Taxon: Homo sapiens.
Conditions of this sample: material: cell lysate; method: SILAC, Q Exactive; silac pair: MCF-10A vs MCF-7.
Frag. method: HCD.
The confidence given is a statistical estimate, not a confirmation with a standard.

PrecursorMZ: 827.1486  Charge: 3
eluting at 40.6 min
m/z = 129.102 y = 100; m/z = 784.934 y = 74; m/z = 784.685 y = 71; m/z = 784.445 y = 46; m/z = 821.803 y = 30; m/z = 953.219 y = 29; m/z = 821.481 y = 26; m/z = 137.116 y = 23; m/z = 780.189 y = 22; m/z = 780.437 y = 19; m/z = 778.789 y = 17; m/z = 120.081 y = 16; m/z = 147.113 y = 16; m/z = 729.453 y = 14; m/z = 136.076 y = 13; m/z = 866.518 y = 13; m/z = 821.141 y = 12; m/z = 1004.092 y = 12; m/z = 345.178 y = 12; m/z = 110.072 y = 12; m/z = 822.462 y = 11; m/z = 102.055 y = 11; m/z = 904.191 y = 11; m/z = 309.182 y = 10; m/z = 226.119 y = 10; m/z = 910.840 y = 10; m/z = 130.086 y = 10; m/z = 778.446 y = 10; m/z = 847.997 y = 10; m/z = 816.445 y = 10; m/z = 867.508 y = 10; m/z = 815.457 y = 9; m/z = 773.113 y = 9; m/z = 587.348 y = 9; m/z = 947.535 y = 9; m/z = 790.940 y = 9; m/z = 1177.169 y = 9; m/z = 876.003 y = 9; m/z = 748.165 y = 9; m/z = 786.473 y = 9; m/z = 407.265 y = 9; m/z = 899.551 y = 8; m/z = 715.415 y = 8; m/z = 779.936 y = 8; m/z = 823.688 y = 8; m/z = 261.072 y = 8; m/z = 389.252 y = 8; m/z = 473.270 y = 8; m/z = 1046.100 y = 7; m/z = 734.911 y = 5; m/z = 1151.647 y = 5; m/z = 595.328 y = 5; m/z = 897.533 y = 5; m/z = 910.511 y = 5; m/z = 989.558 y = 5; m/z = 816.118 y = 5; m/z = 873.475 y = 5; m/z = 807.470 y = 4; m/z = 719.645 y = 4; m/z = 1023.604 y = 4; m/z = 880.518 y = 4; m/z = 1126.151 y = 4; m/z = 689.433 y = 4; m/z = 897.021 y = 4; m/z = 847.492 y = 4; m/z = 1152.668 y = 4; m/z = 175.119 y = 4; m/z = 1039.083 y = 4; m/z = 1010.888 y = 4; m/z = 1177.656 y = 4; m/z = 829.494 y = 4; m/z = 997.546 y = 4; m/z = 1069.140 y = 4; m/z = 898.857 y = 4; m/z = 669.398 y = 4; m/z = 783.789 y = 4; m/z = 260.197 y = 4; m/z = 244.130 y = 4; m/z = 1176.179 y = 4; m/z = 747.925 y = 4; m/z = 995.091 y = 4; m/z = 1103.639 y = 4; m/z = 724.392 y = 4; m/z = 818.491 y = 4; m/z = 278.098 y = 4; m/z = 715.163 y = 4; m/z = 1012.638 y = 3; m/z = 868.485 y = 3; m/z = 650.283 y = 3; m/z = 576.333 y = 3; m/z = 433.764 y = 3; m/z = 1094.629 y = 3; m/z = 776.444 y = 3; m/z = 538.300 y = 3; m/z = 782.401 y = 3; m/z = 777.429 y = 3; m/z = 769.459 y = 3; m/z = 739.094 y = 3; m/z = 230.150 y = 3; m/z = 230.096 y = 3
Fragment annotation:
147.11: y_1 +K
389.25: y_3 +NK
729.45: y_7
866.52: y_8 +H
433.76: y_8++
1151.65: y_11 +EGV
576.33: y_11++
790.94: y_15++
847.49: y_16++ +L
897.02: y_17++ +V
1004.09: y_19++ +TL
1176.18: y_22++ +TDK
230.15: b_2 +KT
345.18: b_3 +D
473.27: b_4 +K
786.47: b_7 +TLV
899.55: b_8 +L
1012.64: b_9 +L
807.47: b_15++
876.00: b_16++ +H
989.56: b_19++ +GGL
1046.10: b_20++ +I
129.10: y_1-H2O
130.09: y_1-NH3
995.09: y_19-H2O++
669.40: b_6-H2O
769.46: b_7-NH3
1094.63: b_21-NH3++
821.14: prec-H2O+++
821.48: prec-NH3+++
102.06: immonium E
110.07: immonium H
Putative peptide: KTDKTLVLLMGKEGVHGGLINKK (very high)
Modified residues: none; Molecular formula: C110H195N31O31S; Monoisotopic mass: 2478.4356 Da; Bond coverage: 14 of 22; From protein: Profilin-1 (PFN1, P07737); Residues: 105-127; Species: Homo sapiens; Measured neutral mass: 2478.424 Da; Order taken from the database: T5-L6, M10-K12, E13-V15, G17-L19, N21-K22